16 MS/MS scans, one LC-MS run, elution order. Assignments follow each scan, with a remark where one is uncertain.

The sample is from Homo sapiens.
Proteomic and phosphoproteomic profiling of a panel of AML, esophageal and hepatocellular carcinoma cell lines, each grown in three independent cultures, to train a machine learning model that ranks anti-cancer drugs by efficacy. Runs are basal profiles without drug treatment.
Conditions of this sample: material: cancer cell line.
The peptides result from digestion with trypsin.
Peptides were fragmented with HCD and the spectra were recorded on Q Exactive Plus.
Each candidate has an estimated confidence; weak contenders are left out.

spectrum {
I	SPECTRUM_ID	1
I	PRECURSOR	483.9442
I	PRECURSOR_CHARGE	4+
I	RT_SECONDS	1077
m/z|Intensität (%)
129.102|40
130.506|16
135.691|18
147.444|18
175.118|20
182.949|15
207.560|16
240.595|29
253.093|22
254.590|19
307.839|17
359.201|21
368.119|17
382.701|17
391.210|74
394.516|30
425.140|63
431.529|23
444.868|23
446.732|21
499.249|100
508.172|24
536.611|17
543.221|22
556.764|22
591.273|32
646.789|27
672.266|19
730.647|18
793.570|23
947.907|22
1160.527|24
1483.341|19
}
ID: HDDGTQS[Phospho]DSENAGAHRR (confidence 90%) / HDDGT[Phospho]QSDSENAGAHRR (confidence 5%)
Localization is not certain.
Elemental formula: C70H110N29O34P | Precursor error: -1.6 ppm | Neutral mass: 1931.748 Da
Peak annotations for the leading candidate:
  175.118 y1
  253.093 b2
  254.590 b5-H2O++
  368.119 b3
  382.701 y7-NH3++
  391.210 y7++
  425.140 b4
  446.732 y8-H2O++
  499.249 y9++
  556.764 y10++
  591.273 y11-H3PO4++

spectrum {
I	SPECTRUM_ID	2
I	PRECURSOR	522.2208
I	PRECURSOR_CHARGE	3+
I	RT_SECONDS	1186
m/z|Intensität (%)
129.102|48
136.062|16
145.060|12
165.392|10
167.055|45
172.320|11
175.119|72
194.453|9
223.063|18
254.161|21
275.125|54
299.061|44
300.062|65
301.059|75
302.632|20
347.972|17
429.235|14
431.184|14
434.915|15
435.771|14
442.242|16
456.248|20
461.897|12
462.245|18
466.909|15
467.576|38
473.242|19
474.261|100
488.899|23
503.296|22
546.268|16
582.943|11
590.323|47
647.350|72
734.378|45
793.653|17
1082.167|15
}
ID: HHSS[Phospho]SSQSGSSIQR (confidence 30%) / HHS[Phospho]SSSQSGSSIQR (confidence 25%) / HHSSS[Phospho]SQSGSSIQR (confidence 20%) / HHSSSS[Phospho]QSGSSIQR (confidence 20%)
Localization is not certain.
Neutral mass: 1563.641 Da
Peak annotations for the leading candidate:
  175.119 y1
  275.125 b2
  503.296 y4
  590.323 y5
  647.350 y6
  734.378 y7

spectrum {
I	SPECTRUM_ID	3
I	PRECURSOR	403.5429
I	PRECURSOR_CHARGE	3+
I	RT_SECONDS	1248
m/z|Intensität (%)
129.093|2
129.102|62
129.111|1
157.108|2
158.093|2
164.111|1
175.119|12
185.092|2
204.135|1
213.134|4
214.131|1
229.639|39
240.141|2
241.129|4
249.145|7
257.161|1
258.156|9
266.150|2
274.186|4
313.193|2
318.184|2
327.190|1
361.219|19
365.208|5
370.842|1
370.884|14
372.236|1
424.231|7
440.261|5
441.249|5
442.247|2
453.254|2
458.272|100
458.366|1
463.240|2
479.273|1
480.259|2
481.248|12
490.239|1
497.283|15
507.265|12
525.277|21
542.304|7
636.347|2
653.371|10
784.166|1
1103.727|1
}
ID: RTPST[Phospho]KPSVR (confidence 55%) / RTPS[Phospho]TKPSVR (confidence 40%)
Localization is not certain.
Neutral mass: 1207.607 Da
Peak annotations for the leading candidate:
  129.111 a1
  157.108 y1-H2O
  158.093 y1-NH3
  175.119 y1
  185.092 internal PS
  229.639 y4++
  241.129 b2-NH3
  257.161 y2-NH3
  258.156 b2
  274.186 y2
  327.190 b6-H3PO4++
  361.219 y3
  370.884 prec-H3PO4+++
  424.231 b4-H2O
  440.261 y4-H2O
  441.249 y4-NH3
  458.272 y4
  525.277 b5-H3PO4
  653.371 b6-H3PO4

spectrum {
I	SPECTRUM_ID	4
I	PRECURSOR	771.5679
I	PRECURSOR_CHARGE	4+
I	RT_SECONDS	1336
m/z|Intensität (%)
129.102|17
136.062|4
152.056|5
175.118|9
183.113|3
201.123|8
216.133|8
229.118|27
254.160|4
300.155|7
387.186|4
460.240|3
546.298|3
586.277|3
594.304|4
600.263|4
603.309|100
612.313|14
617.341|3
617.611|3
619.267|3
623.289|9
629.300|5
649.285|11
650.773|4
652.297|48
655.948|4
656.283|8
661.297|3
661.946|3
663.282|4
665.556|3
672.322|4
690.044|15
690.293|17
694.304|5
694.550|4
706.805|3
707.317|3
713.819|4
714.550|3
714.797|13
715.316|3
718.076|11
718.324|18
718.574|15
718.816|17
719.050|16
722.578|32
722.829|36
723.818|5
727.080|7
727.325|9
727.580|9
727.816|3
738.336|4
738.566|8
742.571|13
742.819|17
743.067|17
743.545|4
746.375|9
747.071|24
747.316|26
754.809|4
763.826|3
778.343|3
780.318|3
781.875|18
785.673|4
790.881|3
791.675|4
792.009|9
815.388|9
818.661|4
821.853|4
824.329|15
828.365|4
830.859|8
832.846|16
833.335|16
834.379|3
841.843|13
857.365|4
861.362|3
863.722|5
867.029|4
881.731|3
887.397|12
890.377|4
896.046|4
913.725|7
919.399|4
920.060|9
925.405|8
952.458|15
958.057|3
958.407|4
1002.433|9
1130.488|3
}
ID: IDASKNEEDEGHSNSS[Phospho]PRHS[Phospho]EAATAQR (confidence 95%)
Elemental formula: C115H185N41O55P2 | Precursor error: +0.3 ppm | Neutral mass: 3082.242 Da
Peak annotations:
  175.118 y1
  201.123 a2
  229.118 b2
  300.155 b3
  387.186 b4
  546.298 y5
  603.309 y11-H3PO4++
  617.341 y6
  652.297 y11++
  663.282 b12++
  706.805 b13++
  746.375 y7
  747.071 prec-H3PO4++++
  747.316 prec-H3PO4++++ isotope
  754.809 b14-H2O++
  763.826 b14++
  830.859 y15-H3PO4++
  841.843 b16-H3PO4++
  890.377 b17-H3PO4++
  952.458 y9-H3PO4
  1002.433 b9

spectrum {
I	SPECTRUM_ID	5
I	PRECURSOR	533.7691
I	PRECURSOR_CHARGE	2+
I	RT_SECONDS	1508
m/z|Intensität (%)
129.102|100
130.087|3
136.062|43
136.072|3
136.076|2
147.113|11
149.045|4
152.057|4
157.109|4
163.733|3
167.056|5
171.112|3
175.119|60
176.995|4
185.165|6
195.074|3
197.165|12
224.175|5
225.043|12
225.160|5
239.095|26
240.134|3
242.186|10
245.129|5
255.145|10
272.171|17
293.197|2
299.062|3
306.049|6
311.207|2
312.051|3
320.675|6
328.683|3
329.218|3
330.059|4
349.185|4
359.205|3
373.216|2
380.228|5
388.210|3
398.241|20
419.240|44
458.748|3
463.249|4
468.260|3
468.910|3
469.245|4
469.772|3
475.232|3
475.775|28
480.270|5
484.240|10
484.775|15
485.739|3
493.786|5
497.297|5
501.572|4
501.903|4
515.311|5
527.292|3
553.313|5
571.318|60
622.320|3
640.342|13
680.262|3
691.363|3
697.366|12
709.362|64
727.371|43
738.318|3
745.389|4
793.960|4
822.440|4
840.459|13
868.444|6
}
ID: KLSS[Phospho]PTTPR (confidence 99%)
Elemental formula: C42H76N13O17P | Precursor error: +1.6 ppm | Neutral mass: 1065.524 Da
Peak annotations:
  157.109 y1-H2O
  175.119 y1
  224.175 b2-H2O
  225.160 b2-NH3
  242.186 b2
  255.145 y2-NH3
  272.171 y2
  311.207 b3-H2O
  320.675 y6-H3PO4++
  329.218 b3
  373.216 y3
  398.241 b4-H3PO4
  484.775 prec-H3PO4++
  553.313 y5-H2O
  571.318 y5
  640.342 y6-H3PO4
  727.371 y7-H3PO4
  738.318 y6
  840.459 y8-H3PO4

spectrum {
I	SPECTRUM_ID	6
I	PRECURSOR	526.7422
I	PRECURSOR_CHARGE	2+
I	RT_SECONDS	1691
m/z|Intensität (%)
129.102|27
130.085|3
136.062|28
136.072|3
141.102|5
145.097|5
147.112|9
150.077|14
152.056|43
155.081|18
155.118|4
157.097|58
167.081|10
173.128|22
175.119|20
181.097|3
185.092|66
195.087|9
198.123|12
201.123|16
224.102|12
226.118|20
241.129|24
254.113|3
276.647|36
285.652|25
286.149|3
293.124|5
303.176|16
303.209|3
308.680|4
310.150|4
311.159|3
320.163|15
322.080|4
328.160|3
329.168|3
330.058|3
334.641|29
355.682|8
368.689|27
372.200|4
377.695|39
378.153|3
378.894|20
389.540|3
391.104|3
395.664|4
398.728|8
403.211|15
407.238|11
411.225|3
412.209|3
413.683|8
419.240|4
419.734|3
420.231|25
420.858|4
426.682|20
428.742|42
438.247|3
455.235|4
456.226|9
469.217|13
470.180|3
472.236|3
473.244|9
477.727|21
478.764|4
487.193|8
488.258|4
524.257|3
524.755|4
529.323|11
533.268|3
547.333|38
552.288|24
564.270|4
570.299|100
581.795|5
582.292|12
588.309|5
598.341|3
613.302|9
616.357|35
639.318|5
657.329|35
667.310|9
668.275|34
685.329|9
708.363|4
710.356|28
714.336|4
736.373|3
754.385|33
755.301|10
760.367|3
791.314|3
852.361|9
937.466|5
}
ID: LSPSPTS[Phospho]QR (confidence 95%)
Elemental formula: C40H70N13O18P | Precursor error: -0.1 ppm | Neutral mass: 1051.470 Da
Peak annotations:
  173.128 a2
  175.119 y1
  201.123 b2
  285.652 y5-H3PO4++
  286.149 y2-NH3
  303.176 y2
  329.168 y6-H3PO4++
  334.641 y5++
  372.200 y3-H3PO4
  377.695 y7-H3PO4++
  378.153 y6++
  426.682 y7++
  470.180 y3
  473.244 y4-H3PO4
  570.299 y5-H3PO4
  657.329 y6-H3PO4
  668.275 y5
  754.385 y7-H3PO4
  755.301 y6
  852.361 y7

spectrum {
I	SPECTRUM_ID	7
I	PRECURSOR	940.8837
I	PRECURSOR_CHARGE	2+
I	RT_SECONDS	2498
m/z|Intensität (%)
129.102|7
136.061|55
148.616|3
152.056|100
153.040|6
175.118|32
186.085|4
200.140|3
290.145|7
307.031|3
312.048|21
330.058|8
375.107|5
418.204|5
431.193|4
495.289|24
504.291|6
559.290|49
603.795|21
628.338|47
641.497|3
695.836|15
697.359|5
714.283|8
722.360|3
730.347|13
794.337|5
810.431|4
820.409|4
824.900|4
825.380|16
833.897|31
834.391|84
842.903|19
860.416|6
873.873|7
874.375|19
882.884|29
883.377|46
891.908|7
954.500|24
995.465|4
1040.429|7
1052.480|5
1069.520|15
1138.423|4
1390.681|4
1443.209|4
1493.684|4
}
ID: QPS[Phospho]PSHDGSLS[Phospho]PLQDR (confidence 99%)
Elemental formula: C71H115N23O33P2 | Precursor error: +1.4 ppm | Neutral mass: 1879.753 Da
Peak annotations:
  175.118 y1
  290.145 y2
  375.107 b3-H2O
  418.204 y3
  603.795 y11-H3PO4++
  628.338 y5
  695.836 y13-H3PO4++
  697.359 y6-H3PO4
  954.500 y9-H3PO4
  1052.480 y9
  1069.520 y10-H3PO4

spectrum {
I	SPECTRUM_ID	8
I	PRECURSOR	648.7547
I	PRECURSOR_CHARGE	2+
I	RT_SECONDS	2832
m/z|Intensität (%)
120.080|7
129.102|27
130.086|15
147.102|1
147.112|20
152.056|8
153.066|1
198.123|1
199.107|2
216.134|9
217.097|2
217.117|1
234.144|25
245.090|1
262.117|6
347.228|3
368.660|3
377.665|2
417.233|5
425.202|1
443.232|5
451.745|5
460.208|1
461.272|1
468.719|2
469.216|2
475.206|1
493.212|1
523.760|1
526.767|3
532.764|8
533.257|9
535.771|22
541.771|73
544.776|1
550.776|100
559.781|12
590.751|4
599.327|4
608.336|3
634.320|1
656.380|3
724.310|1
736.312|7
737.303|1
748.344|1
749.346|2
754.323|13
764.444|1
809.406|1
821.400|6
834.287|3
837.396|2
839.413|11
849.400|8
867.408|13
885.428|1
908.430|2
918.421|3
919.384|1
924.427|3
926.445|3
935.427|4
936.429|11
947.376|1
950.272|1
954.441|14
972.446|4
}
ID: [Gln->pyro-Glu]-QSS[Phospho]S[Phospho]RFNLSK (confidence 50%) / [Gln->pyro-Glu]-QS[Phospho]SS[Phospho]RFNLSK (confidence 40%) / [Gln->pyro-Glu]-QS[Phospho]S[Phospho]SRFNLSK (confidence 5%)
Localization is not certain.
Neutral mass: 1295.495 Da
Peak annotations for the leading candidate:
  120.080 imm F
  129.102 y1-H2O
  130.086 y1-NH3
  147.112 y1
  216.134 y2-H2O
  217.117 y2-NH3
  234.144 y2
  347.228 y3
  417.233 y7-H3PO4++
  461.272 y4
  608.336 y5
  764.444 y6
  950.272 b7

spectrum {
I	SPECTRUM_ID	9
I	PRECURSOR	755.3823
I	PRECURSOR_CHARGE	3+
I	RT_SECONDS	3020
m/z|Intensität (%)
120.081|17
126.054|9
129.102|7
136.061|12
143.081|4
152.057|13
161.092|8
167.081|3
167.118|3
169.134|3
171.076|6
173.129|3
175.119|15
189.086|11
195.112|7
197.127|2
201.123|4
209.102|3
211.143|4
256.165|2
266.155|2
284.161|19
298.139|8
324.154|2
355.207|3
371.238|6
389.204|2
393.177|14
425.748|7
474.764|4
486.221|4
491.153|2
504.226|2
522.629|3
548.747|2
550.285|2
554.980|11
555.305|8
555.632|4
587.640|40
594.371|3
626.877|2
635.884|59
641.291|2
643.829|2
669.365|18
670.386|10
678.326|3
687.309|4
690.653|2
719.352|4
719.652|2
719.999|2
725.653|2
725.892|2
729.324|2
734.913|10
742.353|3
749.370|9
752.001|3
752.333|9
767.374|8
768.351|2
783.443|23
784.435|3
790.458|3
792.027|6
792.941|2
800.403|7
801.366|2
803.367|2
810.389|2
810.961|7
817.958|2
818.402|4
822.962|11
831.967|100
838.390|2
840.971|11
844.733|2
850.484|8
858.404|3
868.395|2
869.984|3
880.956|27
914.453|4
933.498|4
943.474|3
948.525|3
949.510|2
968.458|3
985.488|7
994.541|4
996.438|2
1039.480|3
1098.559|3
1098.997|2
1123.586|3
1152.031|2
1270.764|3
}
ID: TSISDPPES[Phospho]PPLLPPREPVR (confidence 99%)
Elemental formula: C97H159N26O34P | Precursor error: +0.0 ppm | Neutral mass: 2263.125 Da
Peak annotations:
  161.092 a2
  167.118 internal PP-CO
  169.134 internal PV-CO
  171.076 b2-H2O
  173.129 internal SI-CO
  175.119 y1
  189.086 b2
  195.112 internal PP
  197.127 internal PV
  201.123 internal SI
  211.143 internal PL
  284.161 b3-H2O
  324.154 internal PPE
  371.238 y3
  389.204 b4
  425.748 y7++
  486.221 b5-H2O
  491.153 internal PPES[Phospho]
  504.226 b5
  626.877 y11-H2O++
  635.884 y11++
  670.386 y12-H3PO4++
  734.913 y13-H3PO4++
  749.370 prec-H2O+++
  783.443 y14-H3PO4++
  831.967 y15-H3PO4++
  850.484 y7
  880.956 y15++
  1270.764 y11

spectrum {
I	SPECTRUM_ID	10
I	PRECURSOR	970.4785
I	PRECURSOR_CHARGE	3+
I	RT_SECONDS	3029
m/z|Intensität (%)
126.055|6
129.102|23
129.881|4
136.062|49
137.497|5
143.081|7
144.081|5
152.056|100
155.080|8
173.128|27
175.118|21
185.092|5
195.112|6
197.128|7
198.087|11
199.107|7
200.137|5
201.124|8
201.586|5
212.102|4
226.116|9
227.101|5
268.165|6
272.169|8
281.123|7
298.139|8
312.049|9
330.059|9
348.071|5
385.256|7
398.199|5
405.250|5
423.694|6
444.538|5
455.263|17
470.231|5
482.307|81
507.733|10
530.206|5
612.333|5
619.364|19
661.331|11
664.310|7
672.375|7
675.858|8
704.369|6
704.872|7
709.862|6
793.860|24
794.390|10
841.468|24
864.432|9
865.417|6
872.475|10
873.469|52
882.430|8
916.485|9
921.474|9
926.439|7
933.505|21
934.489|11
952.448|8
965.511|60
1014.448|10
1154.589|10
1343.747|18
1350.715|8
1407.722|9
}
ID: TVQS[Phospho]PNSSVPSPGLAGPVTM[Oxidation]TSVHPPIR (confidence 70%) / TVQSPNSS[Phospho]VPSPGLAGPVTM[Oxidation]TSVHPPIR (confidence 5%) / TVQSPNS[Phospho]SVPSPGLAGPVTM[Oxidation]TSVHPPIR (confidence 5%)
Localization is not certain.
Neutral mass: 2908.414 Da
Peak annotations for the leading candidate:
  173.128 a2
  175.118 y1
  201.124 b2
  226.116 internal AGP
  268.165 internal PGL
  385.256 y3
  398.199 b4-H3PO4
  482.307 y4
  619.364 y5
  672.375 y13-CH4SO++
  675.858 y12++
  704.369 y13++
  704.872 y13++ isotope
  841.468 y17-CH4SO++
  873.469 y17++
  882.430 b9-H3PO4
  933.505 y19-CH4SO++
  965.511 y19++
  1154.589 y10
  1343.747 y13-CH4SO
  1350.715 y12
  1407.722 y13

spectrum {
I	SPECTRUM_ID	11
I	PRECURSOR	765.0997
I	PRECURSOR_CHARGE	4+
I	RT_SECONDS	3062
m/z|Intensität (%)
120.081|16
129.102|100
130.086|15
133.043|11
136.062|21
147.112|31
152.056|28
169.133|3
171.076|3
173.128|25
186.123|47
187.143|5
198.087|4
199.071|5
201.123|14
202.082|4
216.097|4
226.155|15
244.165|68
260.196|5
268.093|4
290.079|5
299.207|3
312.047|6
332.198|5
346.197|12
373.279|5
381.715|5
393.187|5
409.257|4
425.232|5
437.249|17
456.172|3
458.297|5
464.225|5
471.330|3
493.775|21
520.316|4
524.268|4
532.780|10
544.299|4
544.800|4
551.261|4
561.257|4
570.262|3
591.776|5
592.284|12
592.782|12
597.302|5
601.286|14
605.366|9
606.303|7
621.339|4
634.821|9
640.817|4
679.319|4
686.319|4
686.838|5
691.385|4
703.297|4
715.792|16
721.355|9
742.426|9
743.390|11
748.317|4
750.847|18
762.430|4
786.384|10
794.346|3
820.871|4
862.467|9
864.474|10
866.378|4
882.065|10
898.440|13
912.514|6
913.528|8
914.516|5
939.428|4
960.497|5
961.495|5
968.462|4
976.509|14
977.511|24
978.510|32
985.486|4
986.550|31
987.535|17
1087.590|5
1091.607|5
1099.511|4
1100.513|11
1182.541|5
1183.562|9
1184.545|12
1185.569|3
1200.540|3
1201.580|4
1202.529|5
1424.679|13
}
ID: LGKPSAHASQSFC[Carbamidomethyl]ESSS[Phospho]ETPFHFTLPK (confidence 45%) / LGKPSAHASQSFC[Carbamidomethyl]ESS[Phospho]SETPFHFTLPK (confidence 40%) / LGKPSAHASQSFC[Carbamidomethyl]ES[Phospho]SSETPFHFTLPK (confidence 10%)
Localization is not certain.
Neutral mass: 3056.370 Da
Peak annotations for the leading candidate:
  120.081 imm F
  129.102 y1-H2O
  130.086 y1-NH3
  133.043 imm C(cam)
  147.112 y1
  226.155 y2-H2O
  244.165 y2
  299.207 b3
  346.197 b7++
  381.715 b8++
  393.187 internal PSAH
  425.232 b9++
  458.297 y4
  464.225 internal PSAHA
  493.775 y8++
  524.268 b11-NH3++
  532.780 b11++
  544.299 y9++
  544.800 y9++ isotope
  597.302 b12-H2O++
  605.366 y5
  606.303 b12++
  686.319 b13++
  686.838 y12-H3PO4++
  691.385 b7
  742.426 y6
  743.390 internal PFHFTL
  750.847 b14++
  762.430 b8
  960.497 b10-NH3
  961.495 b10-NH3 isotope
  977.511 b10
  986.550 y8
  1087.590 y9

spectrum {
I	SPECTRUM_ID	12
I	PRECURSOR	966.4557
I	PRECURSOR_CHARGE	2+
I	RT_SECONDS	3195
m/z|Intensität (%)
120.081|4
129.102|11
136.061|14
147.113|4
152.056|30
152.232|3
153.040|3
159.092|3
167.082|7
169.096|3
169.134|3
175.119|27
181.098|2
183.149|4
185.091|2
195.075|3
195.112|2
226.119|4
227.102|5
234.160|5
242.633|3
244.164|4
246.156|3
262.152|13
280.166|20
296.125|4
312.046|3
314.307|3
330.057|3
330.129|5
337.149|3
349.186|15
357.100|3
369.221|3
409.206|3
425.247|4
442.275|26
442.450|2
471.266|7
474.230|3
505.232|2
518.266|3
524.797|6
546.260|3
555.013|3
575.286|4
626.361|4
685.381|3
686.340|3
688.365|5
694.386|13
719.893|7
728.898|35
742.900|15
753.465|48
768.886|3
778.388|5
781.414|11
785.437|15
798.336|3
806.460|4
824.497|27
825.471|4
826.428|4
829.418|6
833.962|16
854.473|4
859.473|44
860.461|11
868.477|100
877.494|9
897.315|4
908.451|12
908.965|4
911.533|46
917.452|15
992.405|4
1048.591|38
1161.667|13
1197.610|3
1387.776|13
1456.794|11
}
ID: S[Phospho]PIS[Phospho]PELHSAPLTPVAR (confidence 99%)
Elemental formula: C79H132N22O30P2 | Precursor error: +0.7 ppm | Neutral mass: 1930.897 Da
Peak annotations:
  167.082 b2-H3PO4
  169.096 internal AP
  175.119 y1
  227.102 internal PE
  246.156 y2
  280.166 b3-H3PO4
  425.247 y4-NH3
  442.275 y4
  524.797 y10++
  685.381 y13-H2O++
  694.386 y13++
  728.898 y14-H3PO4++
  753.465 y7
  768.886 y14-H2O++
  785.437 y15-H3PO4++
  824.497 y8
  833.962 y16-H3PO4++
  911.533 y9
  917.452 prec-H3PO4++
  1048.591 y10
  1161.667 y11
  1387.776 y13
  1456.794 y14-H3PO4

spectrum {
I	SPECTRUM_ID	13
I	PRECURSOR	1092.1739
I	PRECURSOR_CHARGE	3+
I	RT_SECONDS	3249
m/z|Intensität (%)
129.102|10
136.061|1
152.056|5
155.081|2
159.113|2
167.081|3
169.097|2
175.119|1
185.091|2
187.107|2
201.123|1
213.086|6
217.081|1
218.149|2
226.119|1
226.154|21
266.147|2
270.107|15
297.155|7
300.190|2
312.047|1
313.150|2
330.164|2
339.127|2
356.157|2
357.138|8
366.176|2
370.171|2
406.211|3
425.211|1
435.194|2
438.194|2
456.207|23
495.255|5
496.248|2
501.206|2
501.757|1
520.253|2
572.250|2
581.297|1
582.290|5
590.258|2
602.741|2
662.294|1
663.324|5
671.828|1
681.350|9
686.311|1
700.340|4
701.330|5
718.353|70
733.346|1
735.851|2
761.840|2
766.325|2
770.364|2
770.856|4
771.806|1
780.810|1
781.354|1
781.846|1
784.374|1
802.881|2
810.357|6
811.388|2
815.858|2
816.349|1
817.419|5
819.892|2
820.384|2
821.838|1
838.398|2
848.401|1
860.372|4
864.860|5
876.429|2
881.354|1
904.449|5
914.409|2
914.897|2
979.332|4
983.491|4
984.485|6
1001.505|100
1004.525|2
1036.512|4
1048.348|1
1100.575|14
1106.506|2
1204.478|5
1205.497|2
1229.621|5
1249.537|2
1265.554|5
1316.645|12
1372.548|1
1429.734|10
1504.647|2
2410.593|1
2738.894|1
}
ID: VSGPDPKPGSNC[Carbamidomethyl]S[Phospho]PAQSVLSEVPSVPTNGMAK (confidence 95%)
Elemental formula: C134H221N38O51PS2 | Precursor error: -1.5 ppm | Neutral mass: 3273.500 Da
Peak annotations:
  129.102 y1-H2O
  155.081 internal GP
  159.113 a2
  167.081 internal PS-H2O
  169.097 b2-H2O
  185.091 internal PS
  187.107 b2
  201.123 y2-NH3
  213.086 internal PD
  217.081 internal SE
  218.149 y2
  226.119 b3-H2O
  226.154 internal PK
  270.107 internal GPD
  297.155 internal PAQ
  300.190 internal SVL
  313.150 internal PTN
  330.164 internal LSE
  356.157 internal PGSN
  357.138 internal SGPD
  370.171 internal PTNG
  406.211 y4
  438.194 b5-H2O
  456.207 b5
  520.253 y5
  572.250 internal PTNGMA
  590.258 b12-NH3++
  681.350 b7
  700.340 y7-H2O
  701.330 y7-NH3
  718.353 y7
  781.354 b16-H3PO4++
  817.419 y8
  821.838 b16-NH3++
  864.860 b17-H2O++
  904.449 y9
  983.491 y10-H2O
  984.485 y10-NH3
  1001.505 y10
  1036.512 b11
  1100.575 y11
  1229.621 y12
  1265.554 b13-H3PO4
  1316.645 y13
  1429.734 y14

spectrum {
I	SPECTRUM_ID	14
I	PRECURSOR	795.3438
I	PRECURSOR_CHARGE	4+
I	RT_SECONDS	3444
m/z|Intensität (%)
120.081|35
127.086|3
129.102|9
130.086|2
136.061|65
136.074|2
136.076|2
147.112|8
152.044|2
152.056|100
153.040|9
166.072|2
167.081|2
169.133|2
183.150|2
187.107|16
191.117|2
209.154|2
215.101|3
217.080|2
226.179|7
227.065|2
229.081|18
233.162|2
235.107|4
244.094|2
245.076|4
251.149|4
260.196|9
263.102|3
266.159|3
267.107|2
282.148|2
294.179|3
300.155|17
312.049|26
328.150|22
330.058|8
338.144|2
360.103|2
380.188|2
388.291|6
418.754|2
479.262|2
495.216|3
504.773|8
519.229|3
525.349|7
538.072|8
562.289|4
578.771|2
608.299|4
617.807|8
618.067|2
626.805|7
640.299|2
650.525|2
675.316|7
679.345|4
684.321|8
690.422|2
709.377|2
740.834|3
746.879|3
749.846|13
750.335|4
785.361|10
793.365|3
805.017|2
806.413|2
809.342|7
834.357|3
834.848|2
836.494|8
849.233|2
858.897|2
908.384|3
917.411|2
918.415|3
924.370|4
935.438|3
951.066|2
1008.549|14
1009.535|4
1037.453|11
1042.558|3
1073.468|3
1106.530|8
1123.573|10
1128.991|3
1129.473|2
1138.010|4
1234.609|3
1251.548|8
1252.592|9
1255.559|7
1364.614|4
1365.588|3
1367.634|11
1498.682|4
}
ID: [Acetyl]-ADVLDLHEAGGEDFAMDEDGDES[Phospho]IHKLK (confidence 99%)
Elemental formula: C131H201N34O54PS | Precursor error: -0.8 ppm | Neutral mass: 3177.346 Da
Peak annotations:
  120.081 imm F
  129.102 y1-H2O
  130.086 y1-NH3
  147.112 y1
  229.081 b2
  244.094 internal GGE
  260.196 y2
  300.155 a3
  328.150 b3
  338.144 internal HEA
  360.103 internal DED
  388.291 y3
  418.754 y7-H3PO4++
  479.262 internal LDLH
  495.216 internal DLHE
  504.773 y9-H3PO4++
  525.349 y4
  562.289 y10-H3PO4++
  626.805 y11-H3PO4++
  684.321 y12-H3PO4++
  749.846 y13-H3PO4++
  785.361 y14-H3PO4++
  806.413 b7
  834.357 y14++
  836.494 y7-H3PO4
  858.897 y15-H3PO4++
  935.438 b8
  951.066 y25+++
  1008.549 y9-H3PO4
  1073.468 y20-H3PO4++
  1106.530 y9
  1123.573 y10-H3PO4
  1138.010 y21-H3PO4++
  1252.592 y11-H3PO4
  1364.614 b13
  1367.634 y12-H3PO4
  1498.682 y13-H3PO4

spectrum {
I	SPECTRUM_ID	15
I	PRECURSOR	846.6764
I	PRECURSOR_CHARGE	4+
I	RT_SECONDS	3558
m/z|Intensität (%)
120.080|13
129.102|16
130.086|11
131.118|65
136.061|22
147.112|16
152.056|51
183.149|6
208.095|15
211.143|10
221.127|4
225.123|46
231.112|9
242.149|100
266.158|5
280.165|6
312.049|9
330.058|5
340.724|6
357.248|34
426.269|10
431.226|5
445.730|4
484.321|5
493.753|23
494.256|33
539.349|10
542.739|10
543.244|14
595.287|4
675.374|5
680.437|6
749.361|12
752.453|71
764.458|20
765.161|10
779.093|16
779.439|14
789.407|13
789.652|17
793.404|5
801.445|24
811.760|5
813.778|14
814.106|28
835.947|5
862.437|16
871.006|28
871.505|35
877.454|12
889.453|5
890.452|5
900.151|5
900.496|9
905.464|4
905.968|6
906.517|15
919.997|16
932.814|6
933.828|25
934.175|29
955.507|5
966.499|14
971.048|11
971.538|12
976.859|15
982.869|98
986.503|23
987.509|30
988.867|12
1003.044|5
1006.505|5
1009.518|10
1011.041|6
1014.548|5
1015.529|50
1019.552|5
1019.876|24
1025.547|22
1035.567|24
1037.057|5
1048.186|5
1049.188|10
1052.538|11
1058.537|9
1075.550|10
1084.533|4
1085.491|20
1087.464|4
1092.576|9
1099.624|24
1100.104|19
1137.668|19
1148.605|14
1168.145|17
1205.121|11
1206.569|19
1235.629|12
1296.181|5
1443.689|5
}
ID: IQFTSLYHKEEAPAS[Phospho]PLRPLYPQIS[Phospho]PLK (confidence 90%)
Elemental formula: C151H237N37O47P2 | Precursor error: -0.1 ppm | Neutral mass: 3382.676 Da
Peak annotations:
  120.080 imm F
  129.102 y1-H2O
  130.086 y1-NH3
  147.112 y1
  225.123 b2-NH3
  242.149 b2
  357.248 y3
  426.269 y4-H3PO4
  539.349 y5-H3PO4
  749.361 b19+++
  752.453 y13-H3PO4++
  764.458 y7-H3PO4
  801.445 y13++
  835.947 y14-H3PO4++
  862.437 y7
  919.997 y16-H3PO4++
  955.507 y17-H3PO4++
  1048.186 y26+++
  1137.668 y10-H3PO4
  1148.605 y20-H3PO4++
  1235.629 y10

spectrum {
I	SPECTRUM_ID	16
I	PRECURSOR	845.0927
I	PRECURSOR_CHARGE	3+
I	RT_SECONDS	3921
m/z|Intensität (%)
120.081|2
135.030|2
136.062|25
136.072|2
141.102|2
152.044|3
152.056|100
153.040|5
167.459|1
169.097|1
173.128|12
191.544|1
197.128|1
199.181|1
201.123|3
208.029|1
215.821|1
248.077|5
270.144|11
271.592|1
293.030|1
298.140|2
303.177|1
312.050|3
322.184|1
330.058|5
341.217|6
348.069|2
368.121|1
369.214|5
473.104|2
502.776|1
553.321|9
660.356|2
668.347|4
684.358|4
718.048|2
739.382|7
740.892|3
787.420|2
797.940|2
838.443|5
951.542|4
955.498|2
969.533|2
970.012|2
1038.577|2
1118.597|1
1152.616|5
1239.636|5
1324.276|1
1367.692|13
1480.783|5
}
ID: SIS[Phospho]VEGSSLLIGASNSLVADHLQR (confidence 90%) / S[Phospho]ISVEGSSLLIGASNSLVADHLQR (confidence 5%)
Localization is not certain.
Elemental formula: C104H178N31O40P | Precursor error: -0.9 ppm | Neutral mass: 2532.256 Da
Peak annotations for the leading candidate:
  173.128 a2
  201.123 b2
  270.144 b3-H3PO4
  303.177 y2
  368.121 b3
  369.214 b4-H3PO4
  553.321 y4
  668.347 y5
  684.358 y13++
  739.382 y6
  740.892 y14++
  838.443 y7
  951.542 y8
  955.498 b10-H3PO4
  969.533 y19++
  1038.577 y9
  1152.616 y10
  1239.636 y11
  1367.692 y13
  1480.783 y14